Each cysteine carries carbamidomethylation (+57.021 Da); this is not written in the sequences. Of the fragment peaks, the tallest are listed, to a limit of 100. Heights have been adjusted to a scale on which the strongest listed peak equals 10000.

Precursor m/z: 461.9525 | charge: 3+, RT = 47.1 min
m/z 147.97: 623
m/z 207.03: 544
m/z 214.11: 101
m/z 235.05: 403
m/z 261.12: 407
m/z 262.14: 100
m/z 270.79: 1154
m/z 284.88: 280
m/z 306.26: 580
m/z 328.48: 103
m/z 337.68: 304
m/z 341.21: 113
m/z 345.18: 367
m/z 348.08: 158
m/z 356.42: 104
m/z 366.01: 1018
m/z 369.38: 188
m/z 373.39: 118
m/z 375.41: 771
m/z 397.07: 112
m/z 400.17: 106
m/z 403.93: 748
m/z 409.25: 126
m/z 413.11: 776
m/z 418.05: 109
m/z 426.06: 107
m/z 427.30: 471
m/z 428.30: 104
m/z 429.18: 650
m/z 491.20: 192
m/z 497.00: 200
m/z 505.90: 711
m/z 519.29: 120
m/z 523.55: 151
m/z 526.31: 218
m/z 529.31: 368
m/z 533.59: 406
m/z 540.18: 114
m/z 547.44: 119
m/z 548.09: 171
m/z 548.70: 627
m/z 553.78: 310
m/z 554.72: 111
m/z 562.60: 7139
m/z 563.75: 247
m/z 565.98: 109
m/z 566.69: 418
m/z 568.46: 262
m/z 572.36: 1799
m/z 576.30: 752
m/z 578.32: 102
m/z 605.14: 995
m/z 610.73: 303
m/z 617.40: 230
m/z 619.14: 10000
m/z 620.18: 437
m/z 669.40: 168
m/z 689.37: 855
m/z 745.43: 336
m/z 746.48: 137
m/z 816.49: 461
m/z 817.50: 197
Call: RKAVIAQRSLLE
Assignment confidence: 99%
PTMs: none
Formula: C60H110N20O17
Calculated monoisotopic mass: 1382.8358 Da
Precursor error: -0.1 ppm
Intensity explained: 50%
Cleavages seen: 5 of 11
Measured neutral mass: 1382.836 Da
Residues the ladder does not order: R1-I5, R8-L10
Assignments: 147.97 = y1, 261.12 = y2, 617.40 = y5, 745.43 = y6, 816.49 = y7, 568.46 = b5, 562.60 = b10(2+), 619.14 = b11(2+), 746.48 = y6 13C, 817.50 = y7 13C

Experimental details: The sample derives from Schizosaccharomyces pombe OY26. Experimental condition: strain: oy26; material: whole cell lysate; extract: in-gel digest with GluC. The digesting enzyme was Glu-C. Instrument: LTQ Orbitrap Elite (fragmentation by CID). Low-resolution MS/MS; allow 0.5 m/z on fragment masses.